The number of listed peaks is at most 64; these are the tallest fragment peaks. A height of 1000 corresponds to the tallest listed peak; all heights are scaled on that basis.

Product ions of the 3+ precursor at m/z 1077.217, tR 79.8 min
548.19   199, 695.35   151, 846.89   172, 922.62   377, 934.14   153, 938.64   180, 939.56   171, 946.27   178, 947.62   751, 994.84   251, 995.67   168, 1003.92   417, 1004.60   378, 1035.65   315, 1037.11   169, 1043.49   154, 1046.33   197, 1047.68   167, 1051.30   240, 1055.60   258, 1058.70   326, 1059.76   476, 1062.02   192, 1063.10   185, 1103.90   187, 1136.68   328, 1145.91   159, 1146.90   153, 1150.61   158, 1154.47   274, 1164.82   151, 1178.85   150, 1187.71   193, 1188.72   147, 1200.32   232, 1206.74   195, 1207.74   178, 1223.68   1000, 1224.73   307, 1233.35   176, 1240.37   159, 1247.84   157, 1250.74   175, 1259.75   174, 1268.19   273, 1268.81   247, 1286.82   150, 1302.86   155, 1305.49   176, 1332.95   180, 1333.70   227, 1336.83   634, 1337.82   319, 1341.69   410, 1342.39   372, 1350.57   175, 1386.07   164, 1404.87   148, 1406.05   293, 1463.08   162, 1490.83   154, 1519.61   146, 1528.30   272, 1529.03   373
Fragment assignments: 695.35 [y5] | 922.62 [y7] | 1035.65 [y8] | 1136.68 [y9] | 1223.68 [y10] | 1336.83 [y11] | 1046.33 [y17++] | 1302.86 [b12] | 947.62 [b17++] | 1003.92 [b18++] | 1047.68 [b19++] | 1268.19 [b23++] | 1341.69 [b24++] | 1463.08 [b26++] | 1528.30 [b27++] | 938.64 [b17-H2O++] | 1332.95 [b24-H2O++] | 1206.74 [y20-H2O++ or y10-NH3] | 1224.73 [y10 iso1] | 1337.82 [y11 iso1]
Top candidate: AVGESVEKPIEYYSNNLISTLNLFELMR
Estimated probability: 0.90
Close rivals: none close
Elemental formula: C145H229N35O46S | Intensity explained: 43% | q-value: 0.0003 | From protein: UDP-glucose 4-epimerase (galE, Q183E8) | Location: 85-112 | Protein's organism: Clostridioides difficile | Residues whose order the peaks leave open: A1-E11, Y13-L17, N22-L23, E25-L26

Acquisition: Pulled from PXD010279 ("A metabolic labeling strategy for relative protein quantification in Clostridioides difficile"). The sample is from Clostridioides difficile 630. Recorded for this sample: strain: 630Δerm; material: cells; extract: cytosolic protein fraction; medium: brain heart infusion (BHI) complex medium; time: late exponential phase; internal standard: 15N-labelled cells grown on 15N-CDCM. The enzyme used for digestion was trypsin. Fragmentation was carried out by CID, with LTQ Orbitrap Velos as the instrument. MS2 resolution: low (0.5 m/z tolerance).